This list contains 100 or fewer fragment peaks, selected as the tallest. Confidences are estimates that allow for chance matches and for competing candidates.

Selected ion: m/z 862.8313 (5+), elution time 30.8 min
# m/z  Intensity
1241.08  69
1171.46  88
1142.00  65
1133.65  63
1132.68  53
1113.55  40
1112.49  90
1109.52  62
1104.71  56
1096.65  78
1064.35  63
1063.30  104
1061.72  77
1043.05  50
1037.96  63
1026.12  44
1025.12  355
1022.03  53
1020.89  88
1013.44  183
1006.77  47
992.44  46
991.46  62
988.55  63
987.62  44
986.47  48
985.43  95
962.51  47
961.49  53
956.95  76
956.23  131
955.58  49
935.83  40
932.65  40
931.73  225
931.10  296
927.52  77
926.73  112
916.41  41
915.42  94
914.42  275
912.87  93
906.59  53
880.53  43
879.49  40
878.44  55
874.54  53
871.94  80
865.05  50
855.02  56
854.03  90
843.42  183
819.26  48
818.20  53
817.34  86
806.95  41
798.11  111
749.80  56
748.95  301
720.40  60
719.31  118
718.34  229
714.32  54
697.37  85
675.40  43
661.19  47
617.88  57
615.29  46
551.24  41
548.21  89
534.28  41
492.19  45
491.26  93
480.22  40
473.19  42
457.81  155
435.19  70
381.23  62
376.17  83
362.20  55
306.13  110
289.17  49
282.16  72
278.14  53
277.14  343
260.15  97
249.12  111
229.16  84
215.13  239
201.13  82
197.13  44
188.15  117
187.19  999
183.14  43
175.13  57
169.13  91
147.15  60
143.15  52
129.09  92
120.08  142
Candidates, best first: {"TIFEVPLSHVSQC[Carbamidomethyl]VTGKNEVTLEFHQNDDAPVGLLEMR": "99%"}
Modified residues: carbamidomethylation on C13
Chemical formula: C188H297N51O61S2
Share of listed intensity explained: 34%
Cleavages seen: 13 of 37
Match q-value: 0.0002
Protein: FACT complex subunit Ssrp1 (Ssrp, Q05344)
Location: 127-164
Precursor neutral mass: 4309.120 Da
Annotated peaks: 120.08 (imm(F)); 175.13 (y1); 187.19 (a2); 197.13 (b2-H2O); 215.13 (b2); 306.13 (y2); 362.20 (b3); 435.19 (y3); 457.81 (y8++); 473.19 (b4-H2O); 491.26 (b4); 548.21 (y4); 718.34 (y6); 719.31 (y6 isotope); 798.11 (y14++); 817.34 (y7); 818.20 (y7 isotope); 878.44 (b16++); 914.42 (y8); 915.42 (y8 isotope); 985.43 (y9); 986.47 (y9 isotope)

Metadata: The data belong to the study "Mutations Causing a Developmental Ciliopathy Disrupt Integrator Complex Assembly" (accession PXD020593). Species in the dataset: Drosophila melanogaster and Homo sapiens. Conditions of this sample: strain: S2. Proteins were cut into peptides with trypsin. These spectra were measured on Orbitrap Fusion. Expect fragment mass errors of up to 0.5 m/z.